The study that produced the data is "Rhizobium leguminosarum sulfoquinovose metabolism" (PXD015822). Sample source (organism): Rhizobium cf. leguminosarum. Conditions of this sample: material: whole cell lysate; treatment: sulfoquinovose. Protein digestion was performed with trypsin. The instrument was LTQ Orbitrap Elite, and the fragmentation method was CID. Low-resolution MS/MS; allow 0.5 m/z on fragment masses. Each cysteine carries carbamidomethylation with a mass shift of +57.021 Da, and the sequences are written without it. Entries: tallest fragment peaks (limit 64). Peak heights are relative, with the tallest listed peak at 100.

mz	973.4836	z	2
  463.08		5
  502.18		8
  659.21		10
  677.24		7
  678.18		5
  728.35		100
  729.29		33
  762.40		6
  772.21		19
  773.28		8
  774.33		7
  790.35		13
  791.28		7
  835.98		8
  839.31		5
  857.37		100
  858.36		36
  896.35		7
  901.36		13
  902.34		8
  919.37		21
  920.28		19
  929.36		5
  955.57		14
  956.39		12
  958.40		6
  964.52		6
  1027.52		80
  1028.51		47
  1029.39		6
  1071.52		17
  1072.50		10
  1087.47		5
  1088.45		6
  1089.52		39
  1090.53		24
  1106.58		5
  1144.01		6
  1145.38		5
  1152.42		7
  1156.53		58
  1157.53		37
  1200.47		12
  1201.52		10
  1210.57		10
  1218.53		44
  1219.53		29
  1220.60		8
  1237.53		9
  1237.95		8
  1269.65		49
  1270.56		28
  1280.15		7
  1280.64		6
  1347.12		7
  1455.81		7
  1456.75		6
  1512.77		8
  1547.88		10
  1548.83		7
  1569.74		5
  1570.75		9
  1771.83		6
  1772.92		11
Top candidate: AGFTGGWLEGIEPEEVVR 99%
Calculated monoisotopic mass: 1944.9581 Da | Share of listed intensity explained: 82% | Cleavages seen: 11 of 17 | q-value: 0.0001
Peak annotations:
a6	463.08
y4	502.18
b7-H2O	659.21
b7	677.24
y6	728.35
y6 13C	729.29
a8	762.40
b8-H2O	772.21
b8-H2O 13C	773.28
b8	790.35
b8 13C	791.28
y15^2+	835.98
y7-H2O	839.31
y7	857.37
y7 13C	858.36
b9-H2O	901.36
b9-H2O 13C	902.34
b9	919.37
b10-H2O	958.40
precursor-H2O^2+	964.52
y9	1027.52
y9 13C	1028.51
b11-H2O	1071.52
b11-H2O 13C	1072.50
b11	1089.52
b11 13C	1090.53
y10	1156.53
y10 13C	1157.53
b12-H2O	1200.47
b12-H2O 13C	1201.52
b12	1218.53
b12 13C	1219.53
y11	1269.65
y11 13C	1270.56
y12	1455.81
y12 13C	1456.75
y13	1512.77
y14	1569.74
b17	1771.83